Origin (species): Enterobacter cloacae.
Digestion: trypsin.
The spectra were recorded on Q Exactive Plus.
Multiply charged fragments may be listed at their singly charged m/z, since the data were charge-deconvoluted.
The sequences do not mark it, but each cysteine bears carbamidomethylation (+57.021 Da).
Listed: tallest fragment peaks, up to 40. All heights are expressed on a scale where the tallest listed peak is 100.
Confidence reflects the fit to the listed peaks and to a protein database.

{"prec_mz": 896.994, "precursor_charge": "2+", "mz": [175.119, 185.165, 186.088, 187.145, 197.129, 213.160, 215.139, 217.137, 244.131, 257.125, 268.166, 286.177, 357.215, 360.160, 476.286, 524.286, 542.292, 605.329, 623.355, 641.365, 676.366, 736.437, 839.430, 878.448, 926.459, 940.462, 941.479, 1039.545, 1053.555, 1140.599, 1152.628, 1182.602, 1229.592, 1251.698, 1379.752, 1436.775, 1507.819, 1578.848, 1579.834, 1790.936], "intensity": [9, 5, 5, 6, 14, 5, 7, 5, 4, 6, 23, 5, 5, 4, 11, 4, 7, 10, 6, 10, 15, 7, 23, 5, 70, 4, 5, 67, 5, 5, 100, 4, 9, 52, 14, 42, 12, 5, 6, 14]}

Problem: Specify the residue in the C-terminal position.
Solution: It is arginine (R).

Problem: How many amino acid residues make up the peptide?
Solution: 17 residues.

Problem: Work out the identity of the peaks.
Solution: y10 at 1152.63, y8 at 926.46, y9 at 1039.55, y11 at 1251.70, y13 at 1436.78, y7 at 839.43, b3-H2O at 268.17, y6 at 676.37, b2-H2O at 197.13, y12 at 1379.75, y14 at 1507.82, y4 at 476.29, b7 at 641.37, y5 at 605.33, y1 at 175.12, b2 at 215.14, b8-H2O at 736.44, b6 at 542.29, b7-H2O at 623.36, internal AGQ at 257.13, a2 at 187.15, y15 isotope at 1579.83, b3 at 286.18, internal GQ at 186.09, y15 at 1578.85, internal VL-CO at 185.17, b4 at 357.22, internal VL at 213.16, b6-H2O at 524.29, internal TAA at 244.13

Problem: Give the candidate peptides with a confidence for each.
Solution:
1) LTAAGQVLLSYAESITR [confident]

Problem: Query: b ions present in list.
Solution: b2, b3, b4, b6 and b7.

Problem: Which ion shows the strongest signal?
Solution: What appears at m/z 1152.628 is y10, namely the last 10 residues (LLSYAESITR), charge 1+.

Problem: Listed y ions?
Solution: y1, y4, y5, y6, y7, y8, y9, y10, y11, y12, y13, y14 and y15.

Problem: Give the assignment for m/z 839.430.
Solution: m/z 839.430 is labelled y7, which refers to the last 7 residues (YAESITR), charge 1+.